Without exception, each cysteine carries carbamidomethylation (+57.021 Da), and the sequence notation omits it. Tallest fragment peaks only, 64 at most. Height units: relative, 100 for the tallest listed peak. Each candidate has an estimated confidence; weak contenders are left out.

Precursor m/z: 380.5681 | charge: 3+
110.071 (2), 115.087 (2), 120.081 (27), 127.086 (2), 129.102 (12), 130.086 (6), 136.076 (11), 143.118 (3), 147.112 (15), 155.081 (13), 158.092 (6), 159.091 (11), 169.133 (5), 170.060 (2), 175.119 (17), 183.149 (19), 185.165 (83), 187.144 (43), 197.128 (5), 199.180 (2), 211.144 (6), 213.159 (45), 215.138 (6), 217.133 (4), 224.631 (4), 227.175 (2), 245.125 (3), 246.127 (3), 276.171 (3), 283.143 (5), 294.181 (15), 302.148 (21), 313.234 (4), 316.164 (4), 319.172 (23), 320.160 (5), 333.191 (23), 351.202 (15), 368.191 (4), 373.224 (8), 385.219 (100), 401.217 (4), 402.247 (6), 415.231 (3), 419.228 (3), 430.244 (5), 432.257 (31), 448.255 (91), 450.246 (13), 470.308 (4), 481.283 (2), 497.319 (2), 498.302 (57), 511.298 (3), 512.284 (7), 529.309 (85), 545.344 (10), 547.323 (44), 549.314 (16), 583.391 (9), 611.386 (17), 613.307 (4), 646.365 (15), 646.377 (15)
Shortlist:
* RIDILPLGSR (confident, 99%)
Chemical formula: C50H90N16O14
Precursor mass error: +0.2 ppm
Intensity explained: 38%
Bonds covered: 6 of 9
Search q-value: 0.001
Explained peaks:
110.071 2 n/a
115.087 2 n/a
120.081 27 n/a
127.086 2 b2-NH3²⁺
129.102 12 n/a
130.086 6 n/a
136.076 11 n/a
143.118 3 n/a
147.112 15 n/a
155.081 13 n/a
158.092 6 y1-NH3
159.091 11 n/a
169.133 5 n/a
170.060 2 n/a
175.119 17 y1
183.149 19 n/a
185.165 83 n/a
187.144 43 n/a
197.128 5 n/a
199.180 2 n/a
211.144 6 n/a
213.159 45 n/a
215.138 6 n/a
217.133 4 n/a
224.631 4 n/a
227.175 2 n/a
245.125 3 y2-NH3
246.127 3 n/a
276.171 3 n/a
283.143 5 n/a
294.181 15 n/a
302.148 21 y3-NH3
313.234 4 n/a
316.164 4 n/a
319.172 23 y3
320.160 5 n/a
333.191 23 n/a
351.202 15 n/a
368.191 4 b3-NH3
373.224 8 n/a
385.219 100 b3
401.217 4 n/a
402.247 6 n/a
415.231 3 y4-NH3
419.228 3 n/a
430.244 5 n/a
432.257 31 y4
448.255 91 n/a
450.246 13 n/a
470.308 4 a4
481.283 2 n/a
497.319 2 n/a
498.302 57 b4
511.298 3 y5-H2O
512.284 7 y5-NH3
529.309 85 y5
545.344 10 n/a
547.323 44 n/a
549.314 16 n/a
583.391 9 a5
611.386 17 b5
613.307 4 n/a
646.365 15 n/a
646.377 15 n/a

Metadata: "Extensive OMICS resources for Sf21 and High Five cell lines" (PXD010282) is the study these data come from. Organisms in this study: Spodoptera frugiperda and Trichoplusia ni. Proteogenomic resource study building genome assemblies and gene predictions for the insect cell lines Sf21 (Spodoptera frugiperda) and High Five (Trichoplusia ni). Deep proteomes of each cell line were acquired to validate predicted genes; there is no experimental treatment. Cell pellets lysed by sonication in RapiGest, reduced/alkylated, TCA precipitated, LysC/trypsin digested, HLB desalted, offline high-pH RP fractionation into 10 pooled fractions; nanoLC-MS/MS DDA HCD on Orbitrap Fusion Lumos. Conditions of this sample: strain: Sf21; material: cells; extract: tryptic peptides, high pH reversed-phase prefractionated; method: MaxQuant Andromeda peak list, HCD FTMS. The proteins underwent trypsin digestion. Multiply charged fragments may be listed at their singly charged m/z, since the data were charge-deconvoluted.